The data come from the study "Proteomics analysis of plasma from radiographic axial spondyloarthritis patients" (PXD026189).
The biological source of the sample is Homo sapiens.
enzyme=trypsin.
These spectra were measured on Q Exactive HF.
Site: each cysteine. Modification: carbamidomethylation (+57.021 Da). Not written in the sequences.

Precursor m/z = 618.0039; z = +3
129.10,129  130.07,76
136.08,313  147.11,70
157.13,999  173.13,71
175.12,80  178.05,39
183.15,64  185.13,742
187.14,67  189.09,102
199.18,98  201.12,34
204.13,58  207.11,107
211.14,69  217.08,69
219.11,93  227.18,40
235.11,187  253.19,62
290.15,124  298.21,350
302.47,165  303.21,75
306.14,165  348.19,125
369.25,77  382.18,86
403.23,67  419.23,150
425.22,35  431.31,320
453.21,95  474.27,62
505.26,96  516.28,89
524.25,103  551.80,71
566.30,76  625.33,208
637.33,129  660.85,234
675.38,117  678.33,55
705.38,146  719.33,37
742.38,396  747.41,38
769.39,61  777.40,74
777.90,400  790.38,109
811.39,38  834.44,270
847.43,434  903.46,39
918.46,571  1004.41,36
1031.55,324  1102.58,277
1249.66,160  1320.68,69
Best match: ALLAYAFALAGN[Deamidated]Q[Deamidated]DKRK
Assignment confidence: almost certain
PTMs: deamidation on N12 and deamidation on Q13; Chemical formula: C84H134N22O25; Calculated mass: 1850.9890 Da; Error: +0.4 ppm; Explained intensity: 80%; Cleavages seen: 13 of 16; Protein: Alpha-2-macroglobulin (A2M, P01023); Residues: 1148-1164; Residues the ladder does not order: A1-L2, G11-N12, Q13-D14
Annotated peaks:
ion	m/z
y1-H2O	129.10
imm. Y	136.08
y1	147.11
a2	157.13
b2	185.13
int LL-CO	199.18
int AY-CO	207.11
int AF	219.11
int LL	227.18
int AY	235.11
int AFA	290.15
b3	298.21
y2	303.21
int AYA	306.14
int LAY	348.19
b4	369.25
int YAF	382.18
int AFAL	403.23
int LAYA	419.23
y3	431.31
int AYAF	453.21
y9^2	516.28
y10^2	551.80
y11^2	625.33
y12^2	660.85
y5	675.38
y13^2	742.38
y14-NH3^2	769.39
y14^2	777.90
y15^2	834.44
y7	847.43
y8	918.46
y9	1031.55
y10	1102.58
y11	1249.66
y12	1320.68